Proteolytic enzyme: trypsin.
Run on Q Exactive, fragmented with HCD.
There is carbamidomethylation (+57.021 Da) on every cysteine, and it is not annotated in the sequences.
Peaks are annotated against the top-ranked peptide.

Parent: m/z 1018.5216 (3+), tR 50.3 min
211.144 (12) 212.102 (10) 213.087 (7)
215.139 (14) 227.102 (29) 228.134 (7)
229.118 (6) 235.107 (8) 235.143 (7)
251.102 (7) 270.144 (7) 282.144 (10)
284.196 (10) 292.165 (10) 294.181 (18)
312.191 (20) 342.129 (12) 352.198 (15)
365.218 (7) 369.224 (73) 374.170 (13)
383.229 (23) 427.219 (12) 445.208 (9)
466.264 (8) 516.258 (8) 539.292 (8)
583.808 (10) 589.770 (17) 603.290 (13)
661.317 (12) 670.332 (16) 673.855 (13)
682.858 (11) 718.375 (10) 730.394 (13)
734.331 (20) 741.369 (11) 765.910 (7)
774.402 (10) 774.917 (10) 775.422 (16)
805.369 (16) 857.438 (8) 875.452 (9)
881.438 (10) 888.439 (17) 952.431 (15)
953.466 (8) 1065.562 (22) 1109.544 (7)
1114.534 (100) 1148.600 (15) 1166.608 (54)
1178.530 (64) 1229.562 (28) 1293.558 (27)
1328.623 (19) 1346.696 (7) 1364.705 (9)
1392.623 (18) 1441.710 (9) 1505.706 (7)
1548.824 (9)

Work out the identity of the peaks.
369.224: y_3
516.258: y_4
603.290: y_5
734.331: y_6
805.369: y_7
952.431: y_8
1178.530: y_10
589.770: y_10^2+
1293.558: y_11
1392.623: y_12
1505.706: y_13
292.165: b_2
718.375: b_6
881.438: b_7
1065.562: b_9
1166.608: b_10
583.808: b_10^2+
1364.705: b_12
682.858: b_12^2+
1548.824: b_14
774.917: b_14^2+
352.198: y_3-NH3
539.292: y_5-CH4SO
670.332: y_6-CH4SO
741.369: y_7-CH4SO
888.439: y_8-CH4SO
1114.534: y_10-CH4SO
1229.562: y_11-CH4SO
1328.623: y_12-CH4SO
1441.710: y_13-CH4SO
1148.600: b_10-H2O
1346.696: b_12-H2O
673.855: b_12-H2O^2+
730.394: b_13-H2O^2+
765.910: b_14-H2O^2+
211.144: internal PL
213.087: internal DP
215.139: internal LT
227.102: internal PE
235.107: internal YA
284.196: internal AIV
294.181: internal PLT-H2O
312.191: internal PLT
342.129: internal DPE
374.170: internal PEF
383.229: internal ALTP
427.219: internal PLTD
445.208: internal PEFA
661.317: internal PLTDYA
775.422: b_14^2+ M+1

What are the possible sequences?
KYPLTDYALTPTIAIVDPEFAMSM[+15.9949]PPR
Reliability: very high